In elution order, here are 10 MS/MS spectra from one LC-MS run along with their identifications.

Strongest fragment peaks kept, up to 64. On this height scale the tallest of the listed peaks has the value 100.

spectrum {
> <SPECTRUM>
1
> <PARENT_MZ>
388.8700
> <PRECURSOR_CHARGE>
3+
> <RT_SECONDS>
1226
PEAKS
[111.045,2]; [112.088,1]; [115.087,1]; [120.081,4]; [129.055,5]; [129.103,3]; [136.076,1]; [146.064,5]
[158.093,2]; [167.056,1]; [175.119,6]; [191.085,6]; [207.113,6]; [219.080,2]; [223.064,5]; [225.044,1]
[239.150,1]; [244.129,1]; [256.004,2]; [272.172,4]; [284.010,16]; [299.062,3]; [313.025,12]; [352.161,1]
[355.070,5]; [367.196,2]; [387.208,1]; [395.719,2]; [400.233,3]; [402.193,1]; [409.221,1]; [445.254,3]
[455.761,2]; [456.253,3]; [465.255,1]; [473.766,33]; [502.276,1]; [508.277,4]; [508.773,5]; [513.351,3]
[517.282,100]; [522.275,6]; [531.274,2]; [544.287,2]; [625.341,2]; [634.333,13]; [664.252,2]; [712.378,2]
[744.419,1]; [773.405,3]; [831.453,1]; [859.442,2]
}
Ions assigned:
mz,ion
175.119,y1
409.221,y3
634.333,y5
395.719,y6++
445.254,y7++
473.766,y8++
517.282,y9++
219.080,b2
531.274,b5
158.093,y1-NH3
773.405,y6-NH3
387.208,y6-NH3++
465.255,y8-NH3++
508.277,y9-H2O++
508.773,y9-NH3++
191.085,a2
244.129,internal SGV
400.233,internal SGVR
112.088,Imm-R-NH3
120.081,Imm-F
Call: MSGVRPQSFR
Confidence: confident
Explained intensity: 65%
Bonds covered: 7 of 9
Source protein: Prolyl 3-hydroxylase 3 (P3H3, Q8IVL6)

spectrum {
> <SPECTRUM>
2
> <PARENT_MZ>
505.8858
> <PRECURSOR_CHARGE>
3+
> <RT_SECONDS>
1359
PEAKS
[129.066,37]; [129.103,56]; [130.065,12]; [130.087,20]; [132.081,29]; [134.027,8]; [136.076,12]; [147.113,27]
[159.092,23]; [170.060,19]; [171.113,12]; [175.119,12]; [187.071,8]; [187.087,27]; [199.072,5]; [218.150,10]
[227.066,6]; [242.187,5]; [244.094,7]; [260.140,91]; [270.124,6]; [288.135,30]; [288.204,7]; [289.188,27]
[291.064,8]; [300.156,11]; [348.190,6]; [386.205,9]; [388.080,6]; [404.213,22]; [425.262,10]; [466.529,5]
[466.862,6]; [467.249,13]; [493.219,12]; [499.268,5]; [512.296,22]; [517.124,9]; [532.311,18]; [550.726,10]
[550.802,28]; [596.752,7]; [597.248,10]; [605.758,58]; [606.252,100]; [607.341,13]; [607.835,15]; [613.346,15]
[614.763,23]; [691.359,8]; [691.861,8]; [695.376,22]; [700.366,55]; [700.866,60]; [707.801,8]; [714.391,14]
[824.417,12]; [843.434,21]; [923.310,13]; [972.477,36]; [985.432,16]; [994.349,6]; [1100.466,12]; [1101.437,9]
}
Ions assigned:
mz,ion
147.113,y1
218.150,y2
289.188,y3
404.213,y4
532.311,y5
695.376,y6
348.190,y6++
824.417,y7
614.763,y10++
707.801,y11++
288.135,b2
129.103,y1-H2O
130.087,y1-NH3
386.205,y4-H2O
605.758,y10-H2O++
606.252,y10-NH3++
270.124,b2-H2O
260.140,a2
187.071,internal DA
136.076,Imm-Y
159.092,Imm-W
Call: TWQ(+0.98)DC(+57.02)EYKDAAK
Confidence: confident
Explained intensity: 48%
Bonds covered: 9 of 11
Source protein: Kininogen-1 (KNG1, P01042)

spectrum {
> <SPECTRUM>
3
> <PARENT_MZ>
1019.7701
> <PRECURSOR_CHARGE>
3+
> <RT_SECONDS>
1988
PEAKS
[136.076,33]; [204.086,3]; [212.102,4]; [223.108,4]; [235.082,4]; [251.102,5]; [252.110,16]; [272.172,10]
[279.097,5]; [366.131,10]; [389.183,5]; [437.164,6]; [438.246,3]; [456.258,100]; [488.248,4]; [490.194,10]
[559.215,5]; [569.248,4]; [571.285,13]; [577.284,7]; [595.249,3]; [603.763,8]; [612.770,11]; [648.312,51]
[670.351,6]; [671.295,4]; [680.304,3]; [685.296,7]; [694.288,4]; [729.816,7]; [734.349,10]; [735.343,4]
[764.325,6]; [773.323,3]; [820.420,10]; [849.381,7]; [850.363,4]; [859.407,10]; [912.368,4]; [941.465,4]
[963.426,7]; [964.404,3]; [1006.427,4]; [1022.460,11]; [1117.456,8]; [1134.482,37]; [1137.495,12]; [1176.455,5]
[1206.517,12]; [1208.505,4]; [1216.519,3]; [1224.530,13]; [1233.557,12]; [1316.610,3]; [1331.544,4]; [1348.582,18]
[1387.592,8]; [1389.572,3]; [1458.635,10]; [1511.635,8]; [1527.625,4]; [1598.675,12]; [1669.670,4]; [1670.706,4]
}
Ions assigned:
mz,ion
272.172,y2
456.258,y4
571.285,y5
734.349,y6
849.381,y7
963.426,y8
1134.482,y10
1233.557,y11
1348.582,y12
1511.635,y13
1598.675,y14
252.110,b2
648.312,b6
859.407,b8
1022.460,b9
1137.495,b10
569.248,b10++
1224.530,b11
612.770,b11++
1387.592,b12
1458.635,b13
729.816,b13++
773.323,b14++
912.368,b16++
438.246,y4-H2O
1117.456,y10-NH3
1216.519,y11-NH3
1331.544,y12-NH3
235.082,b2-NH3
1206.517,b11-H2O
603.763,b11-H2O++
685.296,b12-H2O++
764.325,b14-H2O++
212.102,internal PN
223.108,internal SY-CO
251.102,internal SY
279.097,internal YD
366.131,internal YDS
490.194,internal PNYD
136.076,Imm-Y
Call: NHPDLAPNYDSYASYDVNGNDYDPSPR via the M+1 peak
Confidence: probable
Explained intensity: 83%
Bonds covered: 18 of 26
Source protein: Proprotein convertase subtilisin/kexin type 6 (PCSK6, P29122)

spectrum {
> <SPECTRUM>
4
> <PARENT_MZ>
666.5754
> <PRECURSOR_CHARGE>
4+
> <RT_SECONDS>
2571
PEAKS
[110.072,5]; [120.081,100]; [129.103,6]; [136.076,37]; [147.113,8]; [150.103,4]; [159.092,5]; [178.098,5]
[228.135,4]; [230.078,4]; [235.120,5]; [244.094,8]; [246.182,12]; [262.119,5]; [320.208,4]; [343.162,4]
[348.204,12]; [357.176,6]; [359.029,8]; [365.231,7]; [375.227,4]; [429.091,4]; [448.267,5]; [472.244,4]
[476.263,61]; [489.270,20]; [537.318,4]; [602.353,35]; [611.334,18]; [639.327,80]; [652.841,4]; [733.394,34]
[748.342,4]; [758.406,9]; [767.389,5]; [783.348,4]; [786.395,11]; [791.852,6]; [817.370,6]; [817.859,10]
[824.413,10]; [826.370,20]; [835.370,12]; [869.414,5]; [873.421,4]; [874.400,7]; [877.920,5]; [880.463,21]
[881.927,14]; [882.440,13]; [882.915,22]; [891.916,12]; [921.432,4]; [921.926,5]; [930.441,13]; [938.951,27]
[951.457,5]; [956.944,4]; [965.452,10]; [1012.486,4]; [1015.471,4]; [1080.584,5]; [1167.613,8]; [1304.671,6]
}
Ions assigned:
mz,ion
147.113,y1
246.182,y2
375.227,y3
489.270,y4
602.353,y5
733.394,y6
880.463,y7
1080.584,y9
1167.613,y10
1304.671,y11
652.841,y11++
767.389,y13++
824.413,y14++
129.103,y1-H2O
472.244,y4-NH3
783.348,b13-H2O++
956.944,b16-H2O++
343.162,internal NEV
357.176,internal LNE
110.072,Imm-H
120.081,Imm-F
136.076,Imm-Y
Call: (+42.01)-HGIQYFNNNTQHSSLFMLNEVK
Confidence: confident
Explained intensity: 42%
Bonds covered: 12 of 21
Source protein: Kininogen-1 (KNG1, P01042)

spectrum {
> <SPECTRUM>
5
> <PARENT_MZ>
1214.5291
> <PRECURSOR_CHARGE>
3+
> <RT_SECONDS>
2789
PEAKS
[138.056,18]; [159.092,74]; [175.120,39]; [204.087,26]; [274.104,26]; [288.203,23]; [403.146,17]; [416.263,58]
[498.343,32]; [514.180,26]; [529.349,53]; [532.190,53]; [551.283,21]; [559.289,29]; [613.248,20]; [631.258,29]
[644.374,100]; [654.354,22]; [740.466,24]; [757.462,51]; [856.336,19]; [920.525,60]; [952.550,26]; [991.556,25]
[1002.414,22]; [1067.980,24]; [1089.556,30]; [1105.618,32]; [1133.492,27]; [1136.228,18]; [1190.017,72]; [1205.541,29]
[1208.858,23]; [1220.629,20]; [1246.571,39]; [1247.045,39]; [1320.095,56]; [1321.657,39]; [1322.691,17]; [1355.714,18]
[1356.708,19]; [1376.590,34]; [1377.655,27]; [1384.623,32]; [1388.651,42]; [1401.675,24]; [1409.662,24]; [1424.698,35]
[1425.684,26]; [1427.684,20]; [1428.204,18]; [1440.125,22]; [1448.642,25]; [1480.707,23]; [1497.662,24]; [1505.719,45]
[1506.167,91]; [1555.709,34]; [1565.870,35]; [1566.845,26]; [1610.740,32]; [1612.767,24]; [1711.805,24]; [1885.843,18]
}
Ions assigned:
mz,ion
1409.662,y11
1480.707,y12
1246.571,y21++
1320.095,y22++
1384.623,y23++
1448.642,y24++
274.104,b3
403.146,b4
532.190,b5
631.258,b6
1002.414,b9
1376.590,b12
1190.017,b21++
1440.125,y24-NH3++
1610.740,y27-H2O++
514.180,b5-H2O
613.248,b6-H2O
856.336,b8-NH3
159.092,Imm-W
Call: TGDEEVNQEFINMNESDAHAFDEEWQSEVLK via the M+1 peak
Confidence: probable
Explained intensity: 31%
Bonds covered: 12 of 30
Source protein: Myeloid leukemia factor 1 (MLF1, P58340)

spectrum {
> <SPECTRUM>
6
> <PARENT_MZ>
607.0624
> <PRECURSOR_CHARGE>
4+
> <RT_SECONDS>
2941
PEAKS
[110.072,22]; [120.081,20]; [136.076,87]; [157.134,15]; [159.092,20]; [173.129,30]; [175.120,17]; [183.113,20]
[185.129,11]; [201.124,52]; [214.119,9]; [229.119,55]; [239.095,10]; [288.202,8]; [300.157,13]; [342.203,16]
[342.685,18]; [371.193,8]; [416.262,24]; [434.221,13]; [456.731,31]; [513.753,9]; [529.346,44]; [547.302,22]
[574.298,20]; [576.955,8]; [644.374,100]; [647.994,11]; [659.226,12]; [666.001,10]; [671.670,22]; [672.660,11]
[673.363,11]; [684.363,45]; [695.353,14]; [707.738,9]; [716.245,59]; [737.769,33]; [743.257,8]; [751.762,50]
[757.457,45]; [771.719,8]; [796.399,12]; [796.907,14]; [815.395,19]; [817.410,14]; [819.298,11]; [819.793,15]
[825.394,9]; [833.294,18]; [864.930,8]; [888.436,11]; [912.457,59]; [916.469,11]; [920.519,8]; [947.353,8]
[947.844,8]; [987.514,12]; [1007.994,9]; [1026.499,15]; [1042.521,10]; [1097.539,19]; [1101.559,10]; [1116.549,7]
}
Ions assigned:
mz,ion
175.120,y1
434.221,y3
547.302,y4
684.363,y5
342.685,y5++
912.457,y7
456.731,y7++
1026.499,y8
513.753,y8++
1097.539,y9
796.399,y13++
864.930,y14++
576.955,y14+++
647.994,y17+++
671.670,y18+++
1042.521,y19++
695.353,y19+++
229.119,b2
342.203,b3
987.514,b19-H2O++
201.124,a2
157.134,internal LA-CO
185.129,internal LA
214.119,internal AAA
300.157,internal DLA
371.193,internal DLAA
110.072,Imm-H
120.081,Imm-F
796.907,y13++ isotope
Call: LDLAAAAAHTFFVANPMHLQMR
Confidence: confident
Explained intensity: 43%
Bonds covered: 13 of 21
Source protein: Prolyl 3-hydroxylase 3 (P3H3, Q8IVL6)

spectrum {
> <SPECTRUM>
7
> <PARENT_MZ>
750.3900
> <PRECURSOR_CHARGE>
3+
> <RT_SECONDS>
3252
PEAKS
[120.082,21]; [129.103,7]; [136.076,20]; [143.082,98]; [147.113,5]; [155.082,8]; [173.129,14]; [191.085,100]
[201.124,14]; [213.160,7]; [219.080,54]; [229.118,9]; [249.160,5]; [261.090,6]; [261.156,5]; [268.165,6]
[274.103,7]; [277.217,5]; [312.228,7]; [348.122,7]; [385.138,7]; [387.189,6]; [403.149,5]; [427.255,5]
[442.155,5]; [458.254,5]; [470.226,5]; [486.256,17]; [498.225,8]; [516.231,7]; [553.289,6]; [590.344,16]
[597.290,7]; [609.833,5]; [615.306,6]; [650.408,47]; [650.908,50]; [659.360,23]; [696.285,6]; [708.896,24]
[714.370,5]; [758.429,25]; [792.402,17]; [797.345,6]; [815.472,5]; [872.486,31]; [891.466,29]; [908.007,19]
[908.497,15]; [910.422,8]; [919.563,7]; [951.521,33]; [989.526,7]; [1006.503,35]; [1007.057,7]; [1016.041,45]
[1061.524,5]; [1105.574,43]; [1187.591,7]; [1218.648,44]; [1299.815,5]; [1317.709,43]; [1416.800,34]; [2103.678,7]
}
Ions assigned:
mz,ion
590.344,y4
792.402,y6
891.466,y7
1006.503,y8
1105.574,y9
553.289,y9++
1218.648,y10
609.833,y10++
1317.709,y11
659.360,y11++
1416.800,y12
708.896,y12++
758.429,y13++
872.486,y15++
908.007,y16++
951.521,y17++
1016.041,y18++
219.080,b2
348.122,b3
191.085,a2
201.124,internal DL-CO
213.160,internal LV
229.118,internal DL
261.090,internal ME
274.103,internal SAD
312.228,internal LVV
387.189,internal SADL
403.149,internal ESAD
427.255,internal DLVV
Call: SMESADLVVVLVDVSDKWTR
Confidence: confident
Explained intensity: 61%
Bonds covered: 13 of 19
Source protein: GTPase Era, mitochondrial (ERAL1, O75616)

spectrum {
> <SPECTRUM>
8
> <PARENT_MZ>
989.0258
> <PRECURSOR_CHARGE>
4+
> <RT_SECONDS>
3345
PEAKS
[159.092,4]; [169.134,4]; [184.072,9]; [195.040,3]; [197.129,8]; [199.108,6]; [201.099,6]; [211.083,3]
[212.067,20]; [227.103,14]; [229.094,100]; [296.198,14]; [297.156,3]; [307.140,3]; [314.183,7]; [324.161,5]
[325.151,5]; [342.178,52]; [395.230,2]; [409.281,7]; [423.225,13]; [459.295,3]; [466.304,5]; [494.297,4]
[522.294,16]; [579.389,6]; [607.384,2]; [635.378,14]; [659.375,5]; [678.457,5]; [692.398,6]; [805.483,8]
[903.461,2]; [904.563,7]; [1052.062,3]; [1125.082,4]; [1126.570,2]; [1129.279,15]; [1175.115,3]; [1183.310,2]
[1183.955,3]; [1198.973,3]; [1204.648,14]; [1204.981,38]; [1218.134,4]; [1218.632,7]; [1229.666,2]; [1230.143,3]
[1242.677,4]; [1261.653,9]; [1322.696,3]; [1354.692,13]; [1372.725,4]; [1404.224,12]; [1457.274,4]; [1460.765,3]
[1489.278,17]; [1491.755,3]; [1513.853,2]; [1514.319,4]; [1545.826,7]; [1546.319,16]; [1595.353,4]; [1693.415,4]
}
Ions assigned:
mz,ion
459.295,y4
659.375,y6
1125.082,y19++
1218.134,y21++
1261.653,y22++
1354.692,y23++
903.461,y23+++
1404.224,y24++
1460.765,y25++
1489.278,y26++
1545.826,y27++
1595.353,y28++
1693.415,y30++
1129.279,y30+++
1204.648,y32+++
229.094,b2
342.178,b3
1322.696,y23-CH4SO++
1457.274,y26-CH4SO++
211.083,b2-H2O
212.067,b2-NH3
325.151,b3-NH3
201.099,a2
314.183,a3
169.134,internal PV-CO
197.129,internal PV
199.108,internal PE-CO
227.103,internal PE
296.198,internal PVV
409.281,internal PVVI
423.225,internal PEPV
466.304,internal PVVIG
522.294,internal PEPVV
579.389,internal PVVIGI
635.378,internal PEPVVI
159.092,Imm-W
1204.981,y32+++ isotope
1218.632,y21++ isotope
1546.319,y27++ isotope
Call: NNIPEPVVIGIVWSSVM(+15.99)STVEWNKKEELVAEQAIK
Confidence: probable
Explained intensity: 83%
Bonds covered: 14 of 34
Source protein: eIF5-mimic protein 2 (BZW1, Q7L1Q6)

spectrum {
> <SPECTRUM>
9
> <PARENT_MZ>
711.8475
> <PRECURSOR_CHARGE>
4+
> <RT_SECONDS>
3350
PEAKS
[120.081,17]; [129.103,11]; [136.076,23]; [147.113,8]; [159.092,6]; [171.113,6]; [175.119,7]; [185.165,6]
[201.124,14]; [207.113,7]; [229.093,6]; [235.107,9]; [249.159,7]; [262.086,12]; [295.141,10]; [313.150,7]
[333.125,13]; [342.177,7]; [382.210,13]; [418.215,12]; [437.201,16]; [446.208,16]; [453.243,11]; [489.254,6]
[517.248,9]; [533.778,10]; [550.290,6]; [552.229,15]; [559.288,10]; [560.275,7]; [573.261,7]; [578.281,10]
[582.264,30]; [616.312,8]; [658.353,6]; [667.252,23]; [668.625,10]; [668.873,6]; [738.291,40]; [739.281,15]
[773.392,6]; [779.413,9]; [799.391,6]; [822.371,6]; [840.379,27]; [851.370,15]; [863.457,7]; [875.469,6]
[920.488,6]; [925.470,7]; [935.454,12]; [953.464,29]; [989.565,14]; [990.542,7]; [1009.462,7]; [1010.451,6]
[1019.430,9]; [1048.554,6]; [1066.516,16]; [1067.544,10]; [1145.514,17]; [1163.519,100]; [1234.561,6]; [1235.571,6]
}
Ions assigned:
mz,ion
175.119,y1
437.201,y3
552.229,y4
667.252,y5
738.291,y6
851.370,y7
1163.519,y11
582.264,y11++
1234.561,y12
235.107,b2
578.281,b5
840.379,b7
953.464,b8
1145.514,y11-H2O
573.261,y11-H2O++
560.275,b5-H2O
822.371,b7-H2O
935.454,b8-H2O
207.113,a2
550.290,a5
925.470,a8
171.113,internal VA
262.086,internal GGM(+15.99)
313.150,internal PGGT
333.125,internal AGGM(+15.99)
120.081,Imm-F
136.076,Imm-Y
1235.571,y12 isotope
Call: YAETLFDILVAGGM(+15.99)LAPGGTLADDMMR
Confidence: confident
Explained intensity: 60%
Bonds covered: 12 of 26
Source protein: eIF5-mimic protein 2 (BZW1, Q7L1Q6)

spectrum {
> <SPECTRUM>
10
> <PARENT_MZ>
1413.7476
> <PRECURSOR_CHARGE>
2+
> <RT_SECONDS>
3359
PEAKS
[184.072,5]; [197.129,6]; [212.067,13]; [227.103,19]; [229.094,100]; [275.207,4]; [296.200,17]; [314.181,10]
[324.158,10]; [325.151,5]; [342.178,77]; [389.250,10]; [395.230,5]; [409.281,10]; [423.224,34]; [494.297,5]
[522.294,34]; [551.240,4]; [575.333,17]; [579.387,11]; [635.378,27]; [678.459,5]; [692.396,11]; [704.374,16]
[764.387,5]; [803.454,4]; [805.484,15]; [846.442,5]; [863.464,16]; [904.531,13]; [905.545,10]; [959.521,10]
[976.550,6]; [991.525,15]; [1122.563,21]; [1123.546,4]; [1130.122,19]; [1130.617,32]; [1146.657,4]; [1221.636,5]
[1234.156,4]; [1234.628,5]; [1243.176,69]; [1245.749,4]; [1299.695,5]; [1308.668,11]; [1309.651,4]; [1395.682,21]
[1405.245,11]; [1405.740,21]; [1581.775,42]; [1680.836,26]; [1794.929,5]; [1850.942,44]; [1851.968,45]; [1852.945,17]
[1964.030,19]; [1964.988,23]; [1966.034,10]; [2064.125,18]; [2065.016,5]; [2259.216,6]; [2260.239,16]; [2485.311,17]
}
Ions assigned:
mz,ion
275.207,y2
389.250,y3
575.333,y4
704.374,y5
803.454,y6
991.525,y8
1122.563,y9
1221.636,y10
1308.668,y11
1395.682,y12
1581.775,y13
1680.836,y14
1850.942,y16
1964.030,y17
2259.216,y20
1130.122,y20++
2485.311,y22
1243.176,y22++
1299.695,y23++
229.094,b2
342.178,b3
764.387,b7
863.464,b8
976.550,b9
1146.657,b11
1234.156,y22-H2O++
1234.628,y22-NH3++
212.067,b2-NH3
325.151,b3-NH3
551.240,b5-NH3
846.442,b8-NH3
959.521,b9-NH3
314.181,a3
1405.245,precursor-NH3++
197.129,internal PV
227.103,internal PE
296.200,internal PVV
324.158,internal PEP
409.281,internal PVVI
423.224,internal PEPV
522.294,internal PEPVV
579.387,internal PVVIGI
635.378,internal PEPVVI
1130.617,y20++ isotope
1405.740,precursor-NH3++ isotope
Call: NNIPEPVVIGIVWSSVMSTVEWNKK
Confidence: confident
Explained intensity: 80%
Bonds covered: 18 of 24
Source protein: eIF5-mimic protein 2 (BZW1, Q7L1Q6)

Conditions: The sample was prepared from Homo sapiens. Proteins were digested with trypsin. MS2 fragmentation method: HCD.